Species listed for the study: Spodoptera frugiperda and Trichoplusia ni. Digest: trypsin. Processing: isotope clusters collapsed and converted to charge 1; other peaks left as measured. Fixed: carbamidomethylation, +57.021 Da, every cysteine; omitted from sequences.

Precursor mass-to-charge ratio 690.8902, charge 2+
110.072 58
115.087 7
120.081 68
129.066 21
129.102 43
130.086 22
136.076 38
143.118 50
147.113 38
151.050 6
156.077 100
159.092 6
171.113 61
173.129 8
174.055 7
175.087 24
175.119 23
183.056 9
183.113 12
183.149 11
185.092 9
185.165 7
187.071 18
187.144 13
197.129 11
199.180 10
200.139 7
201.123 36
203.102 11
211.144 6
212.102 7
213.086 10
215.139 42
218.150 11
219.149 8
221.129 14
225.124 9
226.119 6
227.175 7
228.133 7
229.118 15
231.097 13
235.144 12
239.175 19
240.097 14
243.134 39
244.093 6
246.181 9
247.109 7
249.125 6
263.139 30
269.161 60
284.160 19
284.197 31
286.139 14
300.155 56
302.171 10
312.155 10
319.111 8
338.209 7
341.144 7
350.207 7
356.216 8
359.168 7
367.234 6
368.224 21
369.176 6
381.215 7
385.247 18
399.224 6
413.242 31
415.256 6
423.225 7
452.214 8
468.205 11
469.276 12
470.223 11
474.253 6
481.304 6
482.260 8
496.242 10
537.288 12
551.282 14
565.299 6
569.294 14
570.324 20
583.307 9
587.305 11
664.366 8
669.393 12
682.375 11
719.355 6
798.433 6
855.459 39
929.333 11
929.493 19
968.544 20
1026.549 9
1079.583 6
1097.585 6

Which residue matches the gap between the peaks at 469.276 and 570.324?
Gap: 101.048 | Match: threonine (T) | Residue mass: 101.048

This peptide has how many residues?
A total of 13 residues.

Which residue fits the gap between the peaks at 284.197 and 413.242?
They sit 129.045 apart, and that matches glutamate (E) (residue mass 129.043).

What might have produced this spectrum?
1) LGIELGEVTTVIH	high, 99%

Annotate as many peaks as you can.
y1 156.077; y2 269.161; y4 469.276; y5 570.324; y6 669.393; y7 798.433; y8 855.459; y9 968.544; y10 1097.585; b2 171.113; b3 284.197; b4 413.242; a2 143.118; a4 385.247; prec-NH3²⁺ 682.375; int. VTT-H2O 284.160; int. GEV 286.139; int. GIE 300.155; int. VTT 302.171; int. IEL-H2O 338.209; int. IEL 356.216; int. LGEV 399.224; int. TTVI 415.256; H immonium 110.072

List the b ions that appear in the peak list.
b2, b3 and b4.

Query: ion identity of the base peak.
Assignment for m/z 156.077: y1, i.e. the last residue (H), charge 1+.

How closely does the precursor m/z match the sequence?
We calculate m/z 690.8903, so the error is -0.1 ppm.